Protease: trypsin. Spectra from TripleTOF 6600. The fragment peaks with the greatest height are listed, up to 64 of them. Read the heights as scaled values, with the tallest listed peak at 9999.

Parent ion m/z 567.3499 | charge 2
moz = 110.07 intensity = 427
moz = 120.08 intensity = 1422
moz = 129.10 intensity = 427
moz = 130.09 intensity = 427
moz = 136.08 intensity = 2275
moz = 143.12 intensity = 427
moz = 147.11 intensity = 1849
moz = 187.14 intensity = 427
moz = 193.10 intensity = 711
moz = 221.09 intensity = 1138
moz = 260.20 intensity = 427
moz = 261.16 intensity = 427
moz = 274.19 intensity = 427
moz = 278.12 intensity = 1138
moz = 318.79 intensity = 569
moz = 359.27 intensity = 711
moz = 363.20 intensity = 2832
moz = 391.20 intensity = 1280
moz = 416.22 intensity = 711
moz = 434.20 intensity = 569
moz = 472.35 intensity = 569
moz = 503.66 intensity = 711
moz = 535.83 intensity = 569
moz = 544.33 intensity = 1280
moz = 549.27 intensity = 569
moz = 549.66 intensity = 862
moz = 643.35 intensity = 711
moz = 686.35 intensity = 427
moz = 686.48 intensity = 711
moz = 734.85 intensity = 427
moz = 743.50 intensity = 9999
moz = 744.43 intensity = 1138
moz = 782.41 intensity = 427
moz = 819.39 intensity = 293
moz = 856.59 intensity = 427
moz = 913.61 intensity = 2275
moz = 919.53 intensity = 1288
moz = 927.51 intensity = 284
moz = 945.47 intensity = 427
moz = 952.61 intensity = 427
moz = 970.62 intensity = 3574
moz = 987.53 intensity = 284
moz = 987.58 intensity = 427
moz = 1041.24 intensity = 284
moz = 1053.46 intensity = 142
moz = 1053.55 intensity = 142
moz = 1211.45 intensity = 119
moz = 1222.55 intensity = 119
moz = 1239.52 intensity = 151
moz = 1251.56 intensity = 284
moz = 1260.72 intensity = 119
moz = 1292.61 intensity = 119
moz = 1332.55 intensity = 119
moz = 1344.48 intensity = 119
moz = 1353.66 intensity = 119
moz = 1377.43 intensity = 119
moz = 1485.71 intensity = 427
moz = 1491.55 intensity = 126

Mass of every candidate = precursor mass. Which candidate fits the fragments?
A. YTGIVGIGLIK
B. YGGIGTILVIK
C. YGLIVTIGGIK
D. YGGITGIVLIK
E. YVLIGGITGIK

B, peptide YGGIGTILVIK. The b and y ions that match come to 4 for A, 14 for B, 6 for C, 12 for D and 4 for E.

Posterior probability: 0.99
Peaks accounted for: y1-H2O+ = 129.10, y1-NH3+ = 130.09, imm(Y) = 136.08, y1+ = 147.11, a2+ = 193.10, b2+ = 221.09, y2+ = 260.20, b3+ = 278.12, y3+ = 359.27, a4+ = 363.20, b4+ = 391.20, y4+ = 472.35, b6+ = 549.27, y6+ = 686.48, y7+ = 743.50, y8+ = 856.59, y9+ = 913.61, y10-H2O+ = 952.61, y10+ = 970.62, b10+ = 987.58